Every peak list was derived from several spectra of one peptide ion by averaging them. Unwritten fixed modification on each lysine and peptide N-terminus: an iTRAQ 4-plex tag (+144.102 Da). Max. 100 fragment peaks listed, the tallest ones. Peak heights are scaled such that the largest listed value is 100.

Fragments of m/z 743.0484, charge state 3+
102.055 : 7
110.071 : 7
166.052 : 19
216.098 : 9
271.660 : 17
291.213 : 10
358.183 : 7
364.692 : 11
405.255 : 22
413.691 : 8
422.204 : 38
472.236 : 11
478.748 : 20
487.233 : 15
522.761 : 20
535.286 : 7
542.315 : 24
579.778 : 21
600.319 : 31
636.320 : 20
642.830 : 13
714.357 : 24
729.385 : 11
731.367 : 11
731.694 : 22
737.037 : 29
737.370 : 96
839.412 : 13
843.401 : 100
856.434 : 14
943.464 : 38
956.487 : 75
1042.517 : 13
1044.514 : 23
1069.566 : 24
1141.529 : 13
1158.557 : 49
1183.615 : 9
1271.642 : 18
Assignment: NNNINEIINTSQGEHNK
Estimated probability: 0.99
Modified residues: only the fixed ones | Molecular formula: C86[13C]6H151N29[15N]2O33 | Calculated mass: 2226.1233 Da | Explained intensity: 82% | Order not fixed by the main ion series: N1-N3, G13-E14
Peak assignments: y1 291.21 | y2 405.26 | y3 542.32 | y3 2+ 271.66 | y5 2+ 364.69 | y6 856.43 | y7 943.46 | y7 2+ 472.24 | y8 1044.51 | y8 2+ 522.76 | y9 1158.56 | y9 2+ 579.78 | y10 1271.64 | y10 2+ 636.32 | b3 487.23 | b4 600.32 | b5 714.36 | b6 843.40 | b7 956.49 | b8 1069.57 | b9 1183.62 | y6-NH3 839.41 | y9-NH3 1141.53 | precursor-H2O 3+ 737.04 | precursor-NH3 3+ 737.37 | NT internal 216.10 | immonium E 102.06 | immonium H 110.07

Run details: This one is from Plasmodium falciparum. Ions fragmented via HCD.